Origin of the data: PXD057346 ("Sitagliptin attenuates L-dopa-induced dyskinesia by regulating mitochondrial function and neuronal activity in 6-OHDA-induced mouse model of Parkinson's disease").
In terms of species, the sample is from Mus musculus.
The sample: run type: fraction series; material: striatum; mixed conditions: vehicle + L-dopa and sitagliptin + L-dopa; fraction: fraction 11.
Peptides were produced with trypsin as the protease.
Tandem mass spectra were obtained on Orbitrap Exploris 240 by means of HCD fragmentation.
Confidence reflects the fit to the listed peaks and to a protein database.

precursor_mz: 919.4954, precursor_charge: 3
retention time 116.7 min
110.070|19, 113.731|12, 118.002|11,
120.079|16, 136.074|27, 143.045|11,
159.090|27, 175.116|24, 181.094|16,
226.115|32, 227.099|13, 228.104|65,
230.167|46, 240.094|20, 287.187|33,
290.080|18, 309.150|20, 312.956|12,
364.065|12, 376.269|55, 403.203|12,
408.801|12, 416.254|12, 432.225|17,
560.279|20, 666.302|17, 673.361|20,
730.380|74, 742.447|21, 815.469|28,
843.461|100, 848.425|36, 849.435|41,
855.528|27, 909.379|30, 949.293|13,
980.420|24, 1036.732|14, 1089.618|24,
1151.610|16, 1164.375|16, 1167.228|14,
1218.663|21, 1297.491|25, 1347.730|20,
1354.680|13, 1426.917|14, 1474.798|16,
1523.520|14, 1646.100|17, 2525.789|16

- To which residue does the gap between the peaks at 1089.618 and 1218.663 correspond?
  They sit 129.045 apart, and that matches glutamate (E) (residue mass 129.043).

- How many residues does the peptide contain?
  It contains 22 residues.

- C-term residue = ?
  Arginine (R).

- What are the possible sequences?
  [TMT6plex]-SDQLGLPQTLQQEFSLINVQIR (0.99)

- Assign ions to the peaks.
  F immonium at 120.079, y1+ at 175.116, tag ion at 230.167, y3+ at 416.254, b2+ at 432.225, b3+ at 560.279, b4+ at 673.361, b5+ at 730.380, y6+ at 742.447, a6+ at 815.469, b6+ at 843.461, y7+ at 855.528, y9+ at 1089.618, b9-H2O+ at 1151.610, y10+ at 1218.663

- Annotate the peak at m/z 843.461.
  m/z 843.461: b6+, the first 6 residues (SDQLGL), charge 1+.

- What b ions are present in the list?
  b2, b3, b4, b5 and b6.

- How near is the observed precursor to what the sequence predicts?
  The error is -15.5 ppm relative to the theoretical m/z of 919.5097.